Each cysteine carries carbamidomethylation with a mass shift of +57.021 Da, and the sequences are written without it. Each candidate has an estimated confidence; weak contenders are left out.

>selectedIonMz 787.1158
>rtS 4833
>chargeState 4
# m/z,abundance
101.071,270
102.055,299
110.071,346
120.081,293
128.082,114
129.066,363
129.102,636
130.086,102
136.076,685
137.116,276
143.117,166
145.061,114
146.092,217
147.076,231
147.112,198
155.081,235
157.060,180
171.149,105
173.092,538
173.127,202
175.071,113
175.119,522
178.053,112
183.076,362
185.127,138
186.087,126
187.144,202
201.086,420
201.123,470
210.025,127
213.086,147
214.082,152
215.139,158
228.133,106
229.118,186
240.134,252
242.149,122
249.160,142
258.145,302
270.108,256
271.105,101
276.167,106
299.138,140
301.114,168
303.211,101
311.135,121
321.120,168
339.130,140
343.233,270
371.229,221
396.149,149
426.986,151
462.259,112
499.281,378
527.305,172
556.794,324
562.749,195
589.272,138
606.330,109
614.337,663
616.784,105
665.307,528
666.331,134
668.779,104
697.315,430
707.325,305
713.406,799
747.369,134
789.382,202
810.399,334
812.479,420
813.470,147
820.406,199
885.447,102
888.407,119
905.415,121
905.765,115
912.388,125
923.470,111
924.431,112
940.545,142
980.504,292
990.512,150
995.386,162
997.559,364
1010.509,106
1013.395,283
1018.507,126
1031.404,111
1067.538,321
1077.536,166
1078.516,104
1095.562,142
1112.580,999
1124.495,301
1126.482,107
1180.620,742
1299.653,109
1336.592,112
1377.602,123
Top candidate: EASSGGGGSSSN(deam)FHINVEESVDGQVVSSHKR, 0.75; else EASSGGGGSSSNFHINVEESVDGQVVSSHKR isolated at M+1, 0.20
From protein: Keratin, type I cytoskeletal 15 (KRT15, P19012); Position in protein: 424-454; Organism: Homo sapiens; Measured neutral mass: 3144.434 Da
Identified fragments (top candidate): 101.071 Q immonium, 102.055 a1, 110.071 H immonium, 120.081 F immonium, 173.092 a2, 175.119 y1, 183.076 b2-H2O, 201.086 b2, 270.108 b3-H2O, 301.114 int. DGQ, 303.211 y2, 462.259 y8-NH3^2, 499.281 y9^2, 527.305 y4, 556.794 y10^2, 606.330 y11^2, 614.337 y5, 713.406 y6, 812.479 y7, 885.447 y16^2, 905.415 y26^3, 924.431 y27^3, 940.545 y8, 997.559 y9, 1010.509 y18^2, 1095.562 y10-NH3, 1112.580 y10

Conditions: Sample species: Homo sapiens. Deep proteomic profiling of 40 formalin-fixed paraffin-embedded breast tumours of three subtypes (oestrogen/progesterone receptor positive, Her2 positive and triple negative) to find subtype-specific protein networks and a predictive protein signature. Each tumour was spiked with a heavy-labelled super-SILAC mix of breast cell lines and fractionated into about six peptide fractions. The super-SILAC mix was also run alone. Protein cleavage by trypsin. Ions fragmented via HCD.